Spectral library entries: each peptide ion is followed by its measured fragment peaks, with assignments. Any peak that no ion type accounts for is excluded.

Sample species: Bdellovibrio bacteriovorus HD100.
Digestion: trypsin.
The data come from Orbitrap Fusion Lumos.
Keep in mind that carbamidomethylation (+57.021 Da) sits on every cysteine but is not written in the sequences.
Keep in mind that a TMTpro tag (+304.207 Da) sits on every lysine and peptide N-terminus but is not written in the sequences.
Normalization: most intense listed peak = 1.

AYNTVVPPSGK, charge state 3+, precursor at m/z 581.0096
305.214   0.07 <cleaved tag>, 346.716   0.44 <y4++>, 376.251   0.15 <b1>, 395.242   1.00 <y5++>, 451.319   0.11 <y1>, 508.341   0.16 <y2>,
539.314   0.18 <b2>, 595.372   0.32 <y3>, 653.356   0.24 <b3>, 692.425   0.47 <y4>, 726.411   0.05 <a4>, 736.393   0.24 <b4-H2O>,
754.404   0.49 <b4>, 789.478   0.50 <y5>, 825.479   0.08 <a5>, 835.460   0.08 <b5-H2O>, 853.472   0.33 <b5>, 952.540   0.17 <b6>
Probability correct: 99%

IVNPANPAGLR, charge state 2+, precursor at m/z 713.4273
283.140   0.14 <int. NPA>, 305.214   0.43 <cleaved tag>, 328.198   0.10 <y3-NH3>, 390.303   0.47 <a1>, 418.298   0.88 <b1>, 496.287   0.32 <y5-NH3>,
513.313   0.39 <y5>, 517.366   0.37 <b2>, 610.329   0.19 <y6-NH3>, 627.357   0.11 <y6>, 631.410   0.67 <b3>, 704.914   0.22 <parent-NH3++>,
778.423   0.11 <y8-NH3>, 795.445   0.77 <y8>, 799.501   0.18 <b5>, 892.463   0.16 <y9-NH3>, 909.489   0.64 <y9>, 913.537   0.34 <b6>,
1008.557   1.00 <y10>
Probability correct: 99%